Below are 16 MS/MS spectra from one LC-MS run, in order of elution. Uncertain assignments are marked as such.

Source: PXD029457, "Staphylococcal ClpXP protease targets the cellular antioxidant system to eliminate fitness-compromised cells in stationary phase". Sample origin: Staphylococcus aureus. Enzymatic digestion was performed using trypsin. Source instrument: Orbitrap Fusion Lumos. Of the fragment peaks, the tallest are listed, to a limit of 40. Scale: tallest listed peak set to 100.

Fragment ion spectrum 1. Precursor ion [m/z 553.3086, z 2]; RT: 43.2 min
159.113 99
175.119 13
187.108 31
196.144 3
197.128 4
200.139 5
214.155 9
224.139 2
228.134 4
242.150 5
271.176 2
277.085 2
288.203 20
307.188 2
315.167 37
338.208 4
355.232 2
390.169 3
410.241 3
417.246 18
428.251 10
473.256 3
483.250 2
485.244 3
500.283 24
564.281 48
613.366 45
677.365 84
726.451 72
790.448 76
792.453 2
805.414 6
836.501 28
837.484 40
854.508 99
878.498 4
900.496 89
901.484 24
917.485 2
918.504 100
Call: SVQLIM(+15.99)EIR at M+1 (99%)
Bond coverage: 7 of 8 | Measured neutral mass: 1104.603 Da (M+1 peak)
Peak annotations:
159.113 99 a2
175.119 13 y1
187.108 31 b2
196.144 3 unassigned
197.128 4 unassigned
200.139 5 int(VQ-CO)
214.155 9 int(QL-CO)
224.139 2 unassigned
228.134 4 int(VQ)
242.150 5 int(QL)
271.176 2 y2-NH3
277.085 2 int(M(+15.99)E)
288.203 20 y2
307.188 2 unassigned
315.167 37 b3
338.208 4 unassigned
355.232 2 int(QLI)
390.169 3 int(IM(+15.99)E)
410.241 3 b4-H2O
417.246 18 y3
428.251 10 b4
473.256 3 unassigned
483.250 2 unassigned
485.244 3 unassigned
500.283 24 y8-H2O 2+
564.281 48 y4
613.366 45 y5-CH4SO
677.365 84 y5
726.451 72 y6-CH4SO
790.448 76 y6
792.453 2 unassigned
805.414 6 unassigned
836.501 28 unassigned
837.484 40 unassigned
854.508 99 y7-CH4SO
878.498 4 unassigned
900.496 89 y7-H2O
901.484 24 y7-NH3
917.485 2 unassigned
918.504 100 y7

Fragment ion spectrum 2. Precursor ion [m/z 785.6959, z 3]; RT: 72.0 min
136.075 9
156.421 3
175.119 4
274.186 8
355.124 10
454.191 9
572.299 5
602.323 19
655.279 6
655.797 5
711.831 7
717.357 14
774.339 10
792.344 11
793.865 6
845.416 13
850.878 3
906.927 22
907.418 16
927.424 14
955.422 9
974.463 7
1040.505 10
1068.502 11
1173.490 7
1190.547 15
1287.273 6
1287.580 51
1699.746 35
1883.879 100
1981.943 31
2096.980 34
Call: no confident match
Measured neutral mass: 2354.066 Da

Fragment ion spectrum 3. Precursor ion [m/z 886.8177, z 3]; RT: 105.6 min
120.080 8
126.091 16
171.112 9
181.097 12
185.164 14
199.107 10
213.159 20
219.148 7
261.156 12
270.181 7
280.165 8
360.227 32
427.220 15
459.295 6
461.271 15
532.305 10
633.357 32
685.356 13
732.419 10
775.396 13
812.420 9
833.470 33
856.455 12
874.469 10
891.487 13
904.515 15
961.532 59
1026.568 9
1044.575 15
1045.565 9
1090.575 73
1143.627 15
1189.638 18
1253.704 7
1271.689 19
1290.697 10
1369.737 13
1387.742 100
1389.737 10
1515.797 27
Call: unassigned
Measured neutral mass: 2657.431 Da

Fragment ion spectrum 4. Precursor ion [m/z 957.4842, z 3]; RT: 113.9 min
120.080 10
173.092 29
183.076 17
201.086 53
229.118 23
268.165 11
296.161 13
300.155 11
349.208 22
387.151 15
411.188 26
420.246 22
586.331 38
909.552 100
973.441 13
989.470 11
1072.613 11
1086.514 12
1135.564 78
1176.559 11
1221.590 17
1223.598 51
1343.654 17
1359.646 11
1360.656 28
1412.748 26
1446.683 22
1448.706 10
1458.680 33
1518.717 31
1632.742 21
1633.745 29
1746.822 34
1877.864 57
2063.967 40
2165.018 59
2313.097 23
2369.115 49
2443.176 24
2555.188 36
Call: ITSGHSEFNLSGLDPDQYPLLPQVSR (90%)
Bond coverage: 7 of 25 | Measured neutral mass: 2869.431 Da
Peak annotations:
120.080 10 Imm-F
173.092 29 unassigned
183.076 17 unassigned
201.086 53 unassigned
229.118 23 unassigned
268.165 11 unassigned
296.161 13 unassigned
300.155 11 unassigned
349.208 22 unassigned
387.151 15 unassigned
411.188 26 unassigned
420.246 22 unassigned
586.331 38 y5
909.552 100 y8
973.441 13 b9
989.470 11 unassigned
1072.613 11 y9
1086.514 12 b10
1135.564 78 y20-H2O 2+
1176.559 11 unassigned
1221.590 17 unassigned
1223.598 51 unassigned
1343.654 17 b13
1359.646 11 unassigned
1360.656 28 unassigned
1412.748 26 y12
1446.683 22 unassigned
1448.706 10 unassigned
1458.680 33 b14
1518.717 31 unassigned
1632.742 21 unassigned
1633.745 29 unassigned
1746.822 34 unassigned
1877.864 57 unassigned
2063.967 40 unassigned
2165.018 59 unassigned
2313.097 23 unassigned
2369.115 49 unassigned
2443.176 24 unassigned
2555.188 36 unassigned

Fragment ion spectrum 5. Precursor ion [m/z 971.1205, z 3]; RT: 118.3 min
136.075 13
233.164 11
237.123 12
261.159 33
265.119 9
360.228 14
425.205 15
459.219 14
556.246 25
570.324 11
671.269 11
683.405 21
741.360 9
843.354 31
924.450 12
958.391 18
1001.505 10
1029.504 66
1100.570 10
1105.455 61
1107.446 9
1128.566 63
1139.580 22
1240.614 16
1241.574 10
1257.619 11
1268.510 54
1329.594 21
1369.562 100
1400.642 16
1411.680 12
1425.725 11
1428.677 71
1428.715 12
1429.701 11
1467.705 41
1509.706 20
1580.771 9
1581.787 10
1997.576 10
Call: KAEQIIDC(+57.02)AVENGITYFDTADMYDK at M+1 (45%); alternatively KAEQILDC(+57.02)AVENGITYFDTADMYDK at M+1 (45%)
The sequence fits with Ile and with Leu.
Measured neutral mass: 2910.340 Da (M+1 peak)
Peak annotations under the best match:
136.075 13 Imm-Y
233.164 11 unassigned
237.123 12 int(TY-CO)
261.159 33 unassigned
265.119 9 int(TY)
360.228 14 unassigned
425.205 15 y3
459.219 14 unassigned
556.246 25 y4
570.324 11 b5
671.269 11 y5
683.405 21 b6
741.360 9 unassigned
843.354 31 y7
924.450 12 unassigned
958.391 18 y8
1001.505 10 a9
1029.504 66 b9
1100.570 10 a10
1105.455 61 y9
1107.446 9 unassigned
1128.566 63 b10
1139.580 22 unassigned
1240.614 16 unassigned
1241.574 10 unassigned
1257.619 11 b11
1268.510 54 y10
1329.594 21 unassigned
1369.562 100 y11
1400.642 16 unassigned
1411.680 12 unassigned
1425.725 11 unassigned
1428.677 71 b13
1428.715 12 unassigned
1429.701 11 unassigned
1467.705 41 unassigned
1509.706 20 unassigned
1580.771 9 unassigned
1581.787 10 unassigned
1997.576 10 unassigned

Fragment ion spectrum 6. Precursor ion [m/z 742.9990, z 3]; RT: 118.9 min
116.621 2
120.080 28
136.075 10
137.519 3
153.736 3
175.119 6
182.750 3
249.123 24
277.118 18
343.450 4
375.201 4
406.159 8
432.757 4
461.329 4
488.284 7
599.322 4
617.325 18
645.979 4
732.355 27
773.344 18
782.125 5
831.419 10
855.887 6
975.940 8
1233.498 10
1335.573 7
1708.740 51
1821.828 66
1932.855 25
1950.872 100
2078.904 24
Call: FEELYNEASQYVDELAER plus a sodium ion in place of a proton (+21.982 Da), site not determined (90%)
Protein match: DNA starvation/stationary phase protection protein (dps, W8TUK8) | Taxon: Staphylococcus aureus | Measured neutral mass: 2225.975 Da
Peak annotations:
116.621 2 unassigned
120.080 28 Imm-F
136.075 10 Imm-Y
137.519 3 unassigned
153.736 3 unassigned
175.119 6 y1
182.750 3 unassigned
249.123 24 a2
277.118 18 b2
343.450 4 unassigned
375.201 4 y3
406.159 8 b3
432.757 4 unassigned
461.329 4 unassigned
488.284 7 y4
599.322 4 y5-H2O
617.325 18 y5
645.979 4 unassigned
732.355 27 y6
773.344 18 y13 2+
782.125 5 unassigned
831.419 10 y7
855.887 6 unassigned
975.940 8 y16 2+
1233.498 10 b10
1335.573 7 unassigned
1708.740 51 y14
1821.828 66 y15
1932.855 25 y16-H2O
1950.872 100 y16
2078.904 24 unassigned

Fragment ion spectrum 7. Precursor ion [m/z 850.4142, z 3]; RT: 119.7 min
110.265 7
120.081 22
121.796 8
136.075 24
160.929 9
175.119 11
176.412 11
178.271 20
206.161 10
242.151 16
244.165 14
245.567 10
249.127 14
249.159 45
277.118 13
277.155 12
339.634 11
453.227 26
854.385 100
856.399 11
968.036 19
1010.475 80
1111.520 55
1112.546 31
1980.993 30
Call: AGLFLAM(+15.99)QYPSEITGVTNADFMR at M+1 (90%)
Bond coverage: 7 of 22 | Measured neutral mass: 2548.221 Da (M+1 peak)
Peak annotations:
110.265 7 unassigned
120.081 22 Imm-F
121.796 8 unassigned
136.075 24 Imm-Y
160.929 9 unassigned
175.119 11 y1
176.412 11 unassigned
178.271 20 unassigned
206.161 10 unassigned
242.151 16 b3
244.165 14 unassigned
245.567 10 unassigned
249.127 14 unassigned
249.159 45 unassigned
277.118 13 unassigned
277.155 12 unassigned
339.634 11 unassigned
453.227 26 y3
854.385 100 y7
856.399 11 unassigned
968.036 19 unassigned
1010.475 80 y9
1111.520 55 y10
1112.546 31 unassigned
1980.993 30 b19

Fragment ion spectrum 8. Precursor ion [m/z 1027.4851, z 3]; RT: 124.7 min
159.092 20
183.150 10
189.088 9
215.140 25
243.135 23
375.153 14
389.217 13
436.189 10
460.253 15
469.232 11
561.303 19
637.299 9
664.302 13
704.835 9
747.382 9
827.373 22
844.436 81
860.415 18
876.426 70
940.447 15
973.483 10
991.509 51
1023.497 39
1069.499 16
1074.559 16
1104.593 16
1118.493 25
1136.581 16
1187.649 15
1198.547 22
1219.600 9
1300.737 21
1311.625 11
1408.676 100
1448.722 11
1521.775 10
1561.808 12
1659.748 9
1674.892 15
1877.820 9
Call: IEESDMYLHPDLDTW(+31.99)VIFPWTAGQGK (35%)
Measured neutral mass: 3079.433 Da
Peak annotations:
159.092 20 Imm-W
183.150 10 unassigned
189.088 9 unassigned
215.140 25 a2
243.135 23 b2
375.153 14 unassigned
389.217 13 y4
436.189 10 unassigned
460.253 15 y5
469.232 11 unassigned
561.303 19 y6
637.299 9 unassigned
664.302 13 unassigned
704.835 9 unassigned
747.382 9 y7
827.373 22 unassigned
844.436 81 y8
860.415 18 unassigned
876.426 70 unassigned
940.447 15 unassigned
973.483 10 y9-H2O
991.509 51 y9
1023.497 39 unassigned
1069.499 16 unassigned
1074.559 16 unassigned
1104.593 16 y10
1118.493 25 b9
1136.581 16 unassigned
1187.649 15 unassigned
1198.547 22 unassigned
1219.600 9 unassigned
1300.737 21 unassigned
1311.625 11 y22 2+
1408.676 100 unassigned
1448.722 11 unassigned
1521.775 10 unassigned
1561.808 12 unassigned
1659.748 9 b14
1674.892 15 unassigned
1877.820 9 b15

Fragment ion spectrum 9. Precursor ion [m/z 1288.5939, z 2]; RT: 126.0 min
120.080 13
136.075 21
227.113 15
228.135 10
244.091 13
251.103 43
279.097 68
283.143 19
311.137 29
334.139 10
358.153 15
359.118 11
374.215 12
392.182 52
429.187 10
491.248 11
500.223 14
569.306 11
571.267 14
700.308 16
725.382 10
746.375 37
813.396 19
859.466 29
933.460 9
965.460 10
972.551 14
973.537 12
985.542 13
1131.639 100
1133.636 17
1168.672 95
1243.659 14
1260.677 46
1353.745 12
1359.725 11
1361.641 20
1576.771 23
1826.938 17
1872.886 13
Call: YFDQDAFLSQSGQLYLEAAAMAH (90%)
Bond coverage: 10 of 22 | Protein match: Asparagine--tRNA ligase (asnS, P67571) | Taxon: Staphylococcus aureus | Measured neutral mass: 2575.173 Da
Peak annotations:
120.080 13 Imm-F
136.075 21 Imm-Y
227.113 15 y2
228.135 10 unassigned
244.091 13 unassigned
251.103 43 unassigned
279.097 68 unassigned
283.143 19 a2
311.137 29 b2
334.139 10 int(DAF)
358.153 15 y3
359.118 11 int(DQD)
374.215 12 unassigned
392.182 52 unassigned
429.187 10 y4
491.248 11 unassigned
500.223 14 y5
569.306 11 unassigned
571.267 14 y6
700.308 16 y7
725.382 10 unassigned
746.375 37 unassigned
813.396 19 y8
859.466 29 unassigned
933.460 9 unassigned
965.460 10 unassigned
972.551 14 unassigned
973.537 12 unassigned
985.542 13 unassigned
1131.639 100 unassigned
1133.636 17 unassigned
1168.672 95 unassigned
1243.659 14 unassigned
1260.677 46 unassigned
1353.745 12 unassigned
1359.725 11 unassigned
1361.641 20 y13
1576.771 23 y15
1826.938 17 unassigned
1872.886 13 unassigned

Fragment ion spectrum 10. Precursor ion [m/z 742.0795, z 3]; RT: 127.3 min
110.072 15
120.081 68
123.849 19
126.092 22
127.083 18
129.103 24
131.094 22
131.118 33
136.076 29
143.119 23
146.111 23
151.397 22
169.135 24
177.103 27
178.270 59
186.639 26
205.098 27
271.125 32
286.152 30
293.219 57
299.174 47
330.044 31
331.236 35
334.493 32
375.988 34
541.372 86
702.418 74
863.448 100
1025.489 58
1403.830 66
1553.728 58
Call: IQGFFDIPIDHLMGVPILAK (60%)
Measured neutral mass: 2223.217 Da
Peak annotations:
110.072 15 Imm-H
120.081 68 Imm-F
123.849 19 unassigned
126.092 22 unassigned
127.083 18 unassigned
129.103 24 y1-H2O
131.094 22 unassigned
131.118 33 unassigned
136.076 29 unassigned
143.119 23 unassigned
146.111 23 unassigned
151.397 22 unassigned
169.135 24 unassigned
177.103 27 unassigned
178.270 59 unassigned
186.639 26 unassigned
205.098 27 unassigned
271.125 32 unassigned
286.152 30 unassigned
293.219 57 unassigned
299.174 47 b3
330.044 31 unassigned
331.236 35 y3
334.493 32 unassigned
375.988 34 unassigned
541.372 86 y5
702.418 74 y13 2+
863.448 100 unassigned
1025.489 58 unassigned
1403.830 66 y13
1553.728 58 unassigned

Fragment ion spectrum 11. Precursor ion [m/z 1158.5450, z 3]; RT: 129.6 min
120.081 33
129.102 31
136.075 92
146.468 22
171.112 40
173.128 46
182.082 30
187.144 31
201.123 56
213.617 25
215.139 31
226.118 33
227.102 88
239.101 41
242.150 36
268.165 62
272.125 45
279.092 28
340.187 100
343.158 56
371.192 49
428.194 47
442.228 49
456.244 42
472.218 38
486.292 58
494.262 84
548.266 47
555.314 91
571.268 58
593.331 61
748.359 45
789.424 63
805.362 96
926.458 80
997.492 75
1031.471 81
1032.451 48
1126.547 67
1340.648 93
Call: VAAEAIDGQAAEVDYIGM(+15.99)PAVC(+57.02)FTEPELATVGY (85%)
Bond coverage: 11 of 32 | Measured neutral mass: 3472.613 Da
Peak annotations:
120.081 33 Imm-F
129.102 31 unassigned
136.075 92 Imm-Y
146.468 22 unassigned
171.112 40 b2
173.128 46 unassigned
182.082 30 y1
187.144 31 unassigned
201.123 56 unassigned
213.617 25 unassigned
215.139 31 unassigned
226.118 33 unassigned
227.102 88 unassigned
239.101 41 y2
242.150 36 b3
268.165 62 int(PAV)
272.125 45 int(AAE)
279.092 28 unassigned
340.187 100 int(PEL)
343.158 56 int(AAEA)
371.192 49 b4
428.194 47 int(PAVC(+57.02))
442.228 49 b5
456.244 42 unassigned
472.218 38 unassigned
486.292 58 unassigned
494.262 84 unassigned
548.266 47 unassigned
555.314 91 b6
571.268 58 unassigned
593.331 61 unassigned
748.359 45 unassigned
789.424 63 unassigned
805.362 96 unassigned
926.458 80 b10
997.492 75 b11
1031.471 81 unassigned
1032.451 48 unassigned
1126.547 67 b12
1340.648 93 b14

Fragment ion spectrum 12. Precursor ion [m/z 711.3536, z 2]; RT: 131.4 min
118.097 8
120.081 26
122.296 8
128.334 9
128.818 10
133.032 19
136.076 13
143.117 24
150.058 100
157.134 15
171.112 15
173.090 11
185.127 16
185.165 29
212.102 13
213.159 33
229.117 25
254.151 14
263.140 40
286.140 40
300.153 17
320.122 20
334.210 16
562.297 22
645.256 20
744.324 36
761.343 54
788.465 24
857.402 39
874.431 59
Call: VLNDDFGLVEGLM (85%)
Bond coverage: 5 of 12 | Measured neutral mass: 1420.693 Da
Peak annotations:
118.097 8 unassigned
120.081 26 Imm-F
122.296 8 unassigned
128.334 9 unassigned
128.818 10 unassigned
133.032 19 unassigned
136.076 13 unassigned
143.117 24 int(GL-CO)
150.058 100 y1
157.134 15 unassigned
171.112 15 int(GL)
173.090 11 unassigned
185.127 16 unassigned
185.165 29 a2
212.102 13 unassigned
213.159 33 b2
229.117 25 int(VE)
254.151 14 unassigned
263.140 40 y2
286.140 40 int(VEG)
300.153 17 int(EGL)
320.122 20 int(DFG)
334.210 16 unassigned
562.297 22 unassigned
645.256 20 unassigned
744.324 36 b7-NH3
761.343 54 b7
788.465 24 unassigned
857.402 39 b8-NH3
874.431 59 b8

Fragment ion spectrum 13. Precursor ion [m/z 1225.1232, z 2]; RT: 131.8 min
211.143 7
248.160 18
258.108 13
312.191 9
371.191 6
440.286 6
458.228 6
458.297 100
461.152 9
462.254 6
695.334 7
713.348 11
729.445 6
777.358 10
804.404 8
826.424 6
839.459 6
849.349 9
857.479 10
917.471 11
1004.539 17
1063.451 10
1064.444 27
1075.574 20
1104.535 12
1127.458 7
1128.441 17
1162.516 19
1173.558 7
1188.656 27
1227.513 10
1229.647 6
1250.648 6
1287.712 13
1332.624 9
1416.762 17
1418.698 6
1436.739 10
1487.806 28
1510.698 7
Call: STSLSEEDIAEVIAGW(+31.99)TGIPLTK (40%)
Measured neutral mass: 2448.232 Da
Peak annotations:
211.143 7 int(IP)
248.160 18 y2
258.108 13 b3-H2O
312.191 9 int(PLT)
371.191 6 b4-H2O
440.286 6 y4-H2O
458.228 6 b5-H2O
458.297 100 y4
461.152 9 int(SEED)
462.254 6 unassigned
695.334 7 unassigned
713.348 11 unassigned
729.445 6 y7
777.358 10 unassigned
804.404 8 unassigned
826.424 6 unassigned
839.459 6 unassigned
849.349 9 b8
857.479 10 unassigned
917.471 11 unassigned
1004.539 17 y9
1063.451 10 unassigned
1064.444 27 unassigned
1075.574 20 y10
1104.535 12 unassigned
1127.458 7 unassigned
1128.441 17 unassigned
1162.516 19 b11
1173.558 7 unassigned
1188.656 27 y11
1227.513 10 unassigned
1229.647 6 unassigned
1250.648 6 unassigned
1287.712 13 y12
1332.624 9 unassigned
1416.762 17 y13
1418.698 6 unassigned
1436.739 10 unassigned
1487.806 28 y14
1510.698 7 unassigned

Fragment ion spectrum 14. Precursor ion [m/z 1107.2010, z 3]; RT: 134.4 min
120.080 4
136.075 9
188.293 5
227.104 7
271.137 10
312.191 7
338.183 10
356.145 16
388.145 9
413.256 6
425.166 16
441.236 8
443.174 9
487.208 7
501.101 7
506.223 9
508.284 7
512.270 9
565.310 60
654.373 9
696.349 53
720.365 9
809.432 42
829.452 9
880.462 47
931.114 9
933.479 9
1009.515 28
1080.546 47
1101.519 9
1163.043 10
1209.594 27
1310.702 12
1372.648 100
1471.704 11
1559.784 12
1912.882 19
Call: SENGVISNPFFLTPEESVYEAEALMGK(+42.01)YR (40%)
Measured neutral mass: 3318.581 Da
Peak annotations:
120.080 4 Imm-F
136.075 9 Imm-Y
188.293 5 unassigned
227.104 7 int(PE)
271.137 10 int(NGV)
312.191 7 int(LTP)
338.183 10 y2
356.145 16 int(PEE)
388.145 9 b4
413.256 6 unassigned
425.166 16 unassigned
441.236 8 unassigned
443.174 9 int(PEES)
487.208 7 b5
501.101 7 unassigned
506.223 9 unassigned
508.284 7 y3
512.270 9 unassigned
565.310 60 y4
654.373 9 unassigned
696.349 53 y5
720.365 9 unassigned
809.432 42 y6
829.452 9 unassigned
880.462 47 y7
931.114 9 unassigned
933.479 9 unassigned
1009.515 28 y8
1080.546 47 y9
1101.519 9 precursor-NH3 3+
1163.043 10 unassigned
1209.594 27 y10
1310.702 12 unassigned
1372.648 100 y11
1471.704 11 y12
1559.784 12 unassigned
1912.882 19 unassigned

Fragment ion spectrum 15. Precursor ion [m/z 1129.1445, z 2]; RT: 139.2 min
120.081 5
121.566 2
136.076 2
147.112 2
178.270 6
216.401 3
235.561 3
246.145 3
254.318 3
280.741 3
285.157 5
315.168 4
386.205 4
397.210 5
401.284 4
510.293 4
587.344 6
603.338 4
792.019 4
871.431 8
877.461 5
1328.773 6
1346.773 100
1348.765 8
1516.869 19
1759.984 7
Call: SINALELGIPLTIITESVFAR (60%)
Measured neutral mass: 2256.274 Da
Peak annotations:
120.081 5 Imm-F
121.566 2 unassigned
136.076 2 unassigned
147.112 2 unassigned
178.270 6 unassigned
216.401 3 unassigned
235.561 3 unassigned
246.145 3 unassigned
254.318 3 unassigned
280.741 3 unassigned
285.157 5 unassigned
315.168 4 b3
386.205 4 b4
397.210 5 unassigned
401.284 4 unassigned
510.293 4 unassigned
587.344 6 unassigned
603.338 4 unassigned
792.019 4 unassigned
871.431 8 unassigned
877.461 5 unassigned
1328.773 6 y12-H2O
1346.773 100 y12
1348.765 8 unassigned
1516.869 19 y14
1759.984 7 unassigned

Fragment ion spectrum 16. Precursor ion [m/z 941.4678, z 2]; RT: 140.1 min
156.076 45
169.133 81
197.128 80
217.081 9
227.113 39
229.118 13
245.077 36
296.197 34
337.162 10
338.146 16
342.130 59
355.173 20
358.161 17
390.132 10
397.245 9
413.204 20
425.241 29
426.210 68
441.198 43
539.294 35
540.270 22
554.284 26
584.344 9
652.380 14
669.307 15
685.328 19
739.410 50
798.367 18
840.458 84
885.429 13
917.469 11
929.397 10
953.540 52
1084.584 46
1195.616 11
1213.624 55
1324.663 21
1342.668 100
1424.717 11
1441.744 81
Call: DEPVVEEMLTSLLAQAH (99%)
Bond coverage: 15 of 16 | Measured neutral mass: 1880.921 Da
Peak annotations:
156.076 45 y1
169.133 81 int(PV-CO)
197.128 80 int(PV)
217.081 9 a2
227.113 39 y2
229.118 13 int(VE)
245.077 36 b2
296.197 34 int(PVV)
337.162 10 y3-H2O
338.146 16 y3-NH3
342.130 59 b3
355.173 20 y3
358.161 17 int(VEE)
390.132 10 int(EEM)
397.245 9 unassigned
413.204 20 a4
425.241 29 int(EPVV)
426.210 68 y4
441.198 43 b4
539.294 35 y5
540.270 22 b5
554.284 26 int(PVVEE)
584.344 9 unassigned
652.380 14 y6
669.307 15 b6
685.328 19 int(PVVEEM)
739.410 50 y7
798.367 18 unassigned
840.458 84 y8
885.429 13 unassigned
917.469 11 unassigned
929.397 10 b8
953.540 52 y9
1084.584 46 y10
1195.616 11 y11-H2O
1213.624 55 y11
1324.663 21 y12-H2O
1342.668 100 y12
1424.717 11 y13-NH3
1441.744 81 y13